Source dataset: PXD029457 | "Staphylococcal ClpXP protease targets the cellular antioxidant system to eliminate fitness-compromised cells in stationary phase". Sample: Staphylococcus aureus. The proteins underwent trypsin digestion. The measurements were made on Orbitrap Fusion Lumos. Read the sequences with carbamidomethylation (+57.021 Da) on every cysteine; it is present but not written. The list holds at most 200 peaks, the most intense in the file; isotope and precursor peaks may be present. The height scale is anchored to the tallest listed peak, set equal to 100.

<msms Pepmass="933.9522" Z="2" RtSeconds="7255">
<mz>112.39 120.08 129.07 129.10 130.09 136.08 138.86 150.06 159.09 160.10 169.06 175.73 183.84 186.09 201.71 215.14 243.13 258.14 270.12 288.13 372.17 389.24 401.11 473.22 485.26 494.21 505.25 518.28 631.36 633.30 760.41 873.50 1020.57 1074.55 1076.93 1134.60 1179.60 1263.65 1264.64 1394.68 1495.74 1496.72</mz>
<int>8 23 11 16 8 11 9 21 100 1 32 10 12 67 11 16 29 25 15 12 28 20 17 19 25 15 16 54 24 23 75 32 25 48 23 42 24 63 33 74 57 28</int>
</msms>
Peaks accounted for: 389.24: y3, 518.28: y4, 631.36: y5, 760.41: y6, 873.50: y7, 1020.57: y8, 1134.60: y9, 1263.65: y10, 1394.68: y11, 1495.74: y12, 186.09: b2, 372.17: b3, 473.22: b4, 129.10: y1-H2O, 130.09: y1-NH3, 258.14: y2-H2O, 169.06: b2-NH3, 215.14: int. IE-CO, 243.13: int. IE, 270.12: int. WT-H2O, 288.13: int. WT, 485.26: int. IEIE, 120.08: imm F, 159.09: imm W, 160.10: imm W M+1
Leading candidate: GQWTMENFIEIEIEK
Estimated probability: 99%
Mods: none | Monoisotopic mass: 1865.8870 Da | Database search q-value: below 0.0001 | Organism: Staphylococcus aureus | Observed mass: 1865.890 Da